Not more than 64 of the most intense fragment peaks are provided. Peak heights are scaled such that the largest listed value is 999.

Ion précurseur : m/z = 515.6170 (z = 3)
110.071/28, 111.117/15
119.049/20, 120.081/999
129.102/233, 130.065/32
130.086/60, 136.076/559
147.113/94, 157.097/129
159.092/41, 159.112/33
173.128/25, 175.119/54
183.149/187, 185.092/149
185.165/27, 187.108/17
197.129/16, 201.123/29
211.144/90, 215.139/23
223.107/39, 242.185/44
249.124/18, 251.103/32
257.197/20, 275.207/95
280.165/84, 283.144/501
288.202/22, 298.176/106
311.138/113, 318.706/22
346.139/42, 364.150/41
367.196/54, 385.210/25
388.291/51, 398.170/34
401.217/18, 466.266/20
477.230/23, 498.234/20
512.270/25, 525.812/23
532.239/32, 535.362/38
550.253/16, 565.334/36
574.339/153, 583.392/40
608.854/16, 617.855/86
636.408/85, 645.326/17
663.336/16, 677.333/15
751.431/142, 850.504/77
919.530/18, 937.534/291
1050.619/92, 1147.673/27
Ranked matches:
1. FYSPLSVDTFLKK: near certain
Modified residues: none
Chemical formula: C75H113N15O20
Theoretical neutral mass: 1543.8286 Da
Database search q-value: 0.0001
Order taken from the database: F1-Y2
Peak assignments:
imm. F	120.081
y1-H2O	129.102
y1-NH3	130.086
imm. Y	136.076
y1	147.113
internal SP-CO	157.097
internal SV-CO	159.112
internal LS-CO	173.128
internal PL-CO	183.149
internal SP	185.092
internal SV	187.108
internal LS	201.123
internal PL	211.144
internal YS-CO	223.107
internal LK	242.185
internal TF	249.124
internal YS	251.103
y2-H2O	257.197
y2	275.207
internal SPL-H2O	280.165
a2	283.144
internal SPL	298.176
b2	311.138
y5²⁺	318.706
internal DTF-H2O	346.139
internal DTF	364.150
internal SPLS	385.210
y3	388.291
b3	398.170
internal DTFL	477.230
internal PLSVD	512.270
y9²⁺	525.812
y4	535.362
y10-H2O²⁺	565.334
y10²⁺	574.339
y11-H2O²⁺	608.854
y11²⁺	617.855
y5	636.408
b6-H2O	677.333
y6	751.431
y7	850.504
y8-H2O	919.530
y8	937.534
y9	1050.619
y10	1147.673

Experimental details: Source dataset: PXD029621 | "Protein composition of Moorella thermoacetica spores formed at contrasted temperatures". Derived from Moorella thermoacetica ATCC 39073. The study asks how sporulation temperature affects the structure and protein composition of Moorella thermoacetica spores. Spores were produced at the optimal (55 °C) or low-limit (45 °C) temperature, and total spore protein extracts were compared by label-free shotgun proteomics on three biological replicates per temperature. The sample: strain: ATCC 39073; material: spores; treatment: sporulation at 55 °C; medium: meat liver agar; extract: total spore protein extract. The proteins were cleaved with trypsin. Peptides were fragmented with HCD and the spectra were recorded on Exactive Plus.